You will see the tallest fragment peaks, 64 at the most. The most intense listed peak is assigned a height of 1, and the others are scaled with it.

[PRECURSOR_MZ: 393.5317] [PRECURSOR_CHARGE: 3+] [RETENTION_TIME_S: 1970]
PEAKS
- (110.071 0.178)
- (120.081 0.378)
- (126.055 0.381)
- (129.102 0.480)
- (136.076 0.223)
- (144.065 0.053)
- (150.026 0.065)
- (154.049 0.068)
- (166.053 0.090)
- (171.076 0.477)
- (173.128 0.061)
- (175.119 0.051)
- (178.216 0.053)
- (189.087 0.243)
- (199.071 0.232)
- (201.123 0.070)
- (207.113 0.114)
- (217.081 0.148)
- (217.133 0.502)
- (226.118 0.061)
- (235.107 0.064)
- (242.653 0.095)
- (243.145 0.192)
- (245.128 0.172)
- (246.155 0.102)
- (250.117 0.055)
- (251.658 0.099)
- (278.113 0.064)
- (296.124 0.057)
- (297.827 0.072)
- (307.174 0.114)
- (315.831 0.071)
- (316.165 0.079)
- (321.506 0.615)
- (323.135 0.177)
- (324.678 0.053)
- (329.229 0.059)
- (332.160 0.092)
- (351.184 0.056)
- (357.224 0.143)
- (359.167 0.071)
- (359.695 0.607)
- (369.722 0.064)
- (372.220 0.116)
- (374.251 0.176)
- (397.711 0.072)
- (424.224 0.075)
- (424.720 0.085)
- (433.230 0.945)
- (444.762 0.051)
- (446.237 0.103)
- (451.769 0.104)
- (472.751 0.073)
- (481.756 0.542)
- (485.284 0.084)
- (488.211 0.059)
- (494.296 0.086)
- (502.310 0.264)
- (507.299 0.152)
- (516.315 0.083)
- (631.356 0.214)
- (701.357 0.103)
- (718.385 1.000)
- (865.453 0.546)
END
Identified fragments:
- 120.081: imm. F
- 189.087: a2
- 199.071: b2-H2O
- 207.113: internal-FS-CO
- 217.081: b2
- 217.133: internal-PF-CO
- 235.107: internal-FS
- 243.145: y4-NH3++
- 245.128: internal-PF
- 246.155: y2
- 251.658: y4++
- 296.124: b3-H2O
- 307.174: y5-H2O++
- 321.506: y8+++
- 332.160: internal-SPF
- 351.184: y6-NH3++
- 357.224: y3-NH3
- 359.695: y6++
- 374.251: y3
- 424.224: y7-H2O++
- 424.720: y7-NH3++
- 433.230: y7++
- 472.751: y8-H2O++
- 481.756: y8++
- 485.284: y4-NH3
- 502.310: y4
- 631.356: y5
- 701.357: y6-NH3
- 718.385: y6
- 865.453: y7
Top hit: ESPFSEQKRA
Certainty: 99%
Competing matches: none in contention
Modified residues: none | Theoretical neutral mass: 1177.5728 Da | Precursor mass error: +0.4 ppm | Cleavages seen: 7 of 9 | Protein: Glycine dehydrogenase (decarboxylating), mitochondrial (GLDC, P23378) | Residues: 1009-1018 | Precursor neutral mass: 1177.573 Da | Order not shown by the fragments: E1-S2, R9-A10

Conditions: Sample species: Homo sapiens. The study maps HLA class I peptides presented by primary hepatocytes isolated from liver tissue of patients with HBV infection and/or hepatocellular carcinoma, to find HBV-derived and tumour-associated antigen peptides for immunotherapy. Hepatocytes from tumour-free and tumour tissues were isolated without perfusion, HLA-I complexes were immunoprecipitated, and the eluted peptides were identified by LC-MS/MS. Sample details: extract: HLA-I bound peptides (immunoprecipitation). The samples were not digested with a protease. Acquired on Orbitrap Fusion Lumos with HCD.